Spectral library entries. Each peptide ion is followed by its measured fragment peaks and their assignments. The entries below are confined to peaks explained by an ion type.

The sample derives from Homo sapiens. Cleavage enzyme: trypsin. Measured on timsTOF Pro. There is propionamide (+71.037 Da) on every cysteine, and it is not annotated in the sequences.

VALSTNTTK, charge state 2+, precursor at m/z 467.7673
- (651.331, 100%) y6
- (764.416, 88%) y7
- (835.451, 62%) y8
- (564.300, 28%) y5
- (463.251, 15%) y4
- (349.211, 13%) y3
- (746.406, 12%) y7-H2O
- (634.311, 10%) y6-NH3
- (633.322, 9%) y6-H2O
- (817.440, 9%) y8-H2O
- (446.230, 8%) y4-NH3
- (404.179, 5%) internal STNT
- (546.287, 5%) y5-H2O
- (248.163, 4%) y2
- (547.279, 4%) y5-NH3
- (445.239, 3%) y4-H2O
- (299.137, 2%) internal TNT-H2O
- (303.131, 2%) internal STN
- (317.148, 2%) internal TNT
Posterior probability: 0.99

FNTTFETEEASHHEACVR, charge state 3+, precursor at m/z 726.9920
- (858.381, 100%) y14++
- (669.795, 65%) y11++
- (720.319, 50%) y12++
- (648.311, 34%) y5
- (519.274, 30%) y4
- (959.435, 23%) y16++
- (446.208, 23%) b4-H2O
- (1016.445, 21%) y17++
- (605.280, 21%) y10++
- (720.984, 18%) prec-H2O+++
- (775.837, 18%) y13-H2O++
- (784.845, 17%) y13++
- (849.865, 13%) y14-NH3++
- (346.141, 13%) b3-NH3
- (596.276, 12%) y10-H2O++
- (540.748, 12%) y9++
- (785.365, 11%) y6
Posterior probability: 0.99

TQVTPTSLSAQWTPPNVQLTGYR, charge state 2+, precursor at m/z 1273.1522
- (1144.611, 100%) y10
- (1401.695, 47%) b13
- (1059.047, 28%) y19++ isotope
- (737.397, 20%) y6
- (1264.652, 20%) prec-NH3++
- (1047.555, 20%) y9
- (1245.652, 20%) y11
- (496.255, 18%) y4
- (1058.540, 18%) y19++
- (430.231, 16%) b4
- (828.446, 13%) b8
- (413.204, 9%) b4-NH3
- (819.421, 9%) y7-NH3
- (951.514, 7%) y8 isotope
- (1100.570, 7%) y20-NH3++
- (1109.060, 7%) y20++
- (950.511, 7%) y8
- (609.347, 7%) y5
- (1114.589, 7%) b11
- (395.205, 6%) y3
- (1158.588, 6%) y21++
- (915.477, 6%) b9
- (1300.665, 6%) b12
Posterior probability: 0.99

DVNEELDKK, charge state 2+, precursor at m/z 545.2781
- (875.443, 100%) y7
- (858.423, 32%) y7-NH3
- (761.400, 30%) y6
- (632.364, 25%) y5
- (373.133, 19%) internal NEE
- (275.207, 16%) y2
- (587.237, 13%) b5
- (614.352, 13%) y5-H2O
- (503.319, 12%) y4
- (458.187, 11%) b4
- (536.768, 11%) prec-NH3++
- (438.228, 11%) y7++
- (743.390, 5%) y6-H2O
Posterior probability: 0.99